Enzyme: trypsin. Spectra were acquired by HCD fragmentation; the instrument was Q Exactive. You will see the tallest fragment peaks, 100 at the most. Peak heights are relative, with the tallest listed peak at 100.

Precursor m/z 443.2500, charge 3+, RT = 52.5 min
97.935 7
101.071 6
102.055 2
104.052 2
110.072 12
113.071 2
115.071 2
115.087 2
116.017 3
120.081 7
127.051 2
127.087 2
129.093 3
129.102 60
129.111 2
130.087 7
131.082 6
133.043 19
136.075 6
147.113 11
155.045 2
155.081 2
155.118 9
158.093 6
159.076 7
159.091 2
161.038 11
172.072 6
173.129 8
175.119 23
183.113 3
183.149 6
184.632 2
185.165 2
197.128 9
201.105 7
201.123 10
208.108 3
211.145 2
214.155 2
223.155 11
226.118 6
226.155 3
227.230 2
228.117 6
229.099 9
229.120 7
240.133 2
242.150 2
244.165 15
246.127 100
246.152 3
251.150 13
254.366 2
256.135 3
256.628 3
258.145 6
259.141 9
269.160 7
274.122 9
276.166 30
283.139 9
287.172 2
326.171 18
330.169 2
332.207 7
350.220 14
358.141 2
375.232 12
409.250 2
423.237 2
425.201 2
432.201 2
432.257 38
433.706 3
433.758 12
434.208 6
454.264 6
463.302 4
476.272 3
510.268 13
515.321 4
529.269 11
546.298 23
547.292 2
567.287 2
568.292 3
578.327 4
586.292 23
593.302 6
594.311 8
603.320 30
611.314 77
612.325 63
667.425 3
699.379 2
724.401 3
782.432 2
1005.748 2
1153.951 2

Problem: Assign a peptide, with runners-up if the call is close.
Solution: {"GTKPLDLGNGVTR": "high, 99%"}

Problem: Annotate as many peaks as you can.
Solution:
  131.082 a2
  158.093 y1-NH3
  159.076 b2
  175.119 y1
  240.133 GVT-H2O internal
  258.145 GVT internal
  259.141 y2-NH3
  269.160 b3-H2O
  276.166 y2
  287.172 b3
  326.171 PLD internal
  375.232 y3
  432.257 y4
  454.264 KPLD internal
  529.269 y5-NH3
  546.298 y5
  586.292 y6-NH3
  603.320 y6
  699.379 y7-NH3
  782.432 b8
Probable second peptide in the scan: C(+57.02)ITSTFR [z=2] - b2 274.122, y3 423.237, y4 510.268, y5 611.314, y6 724.401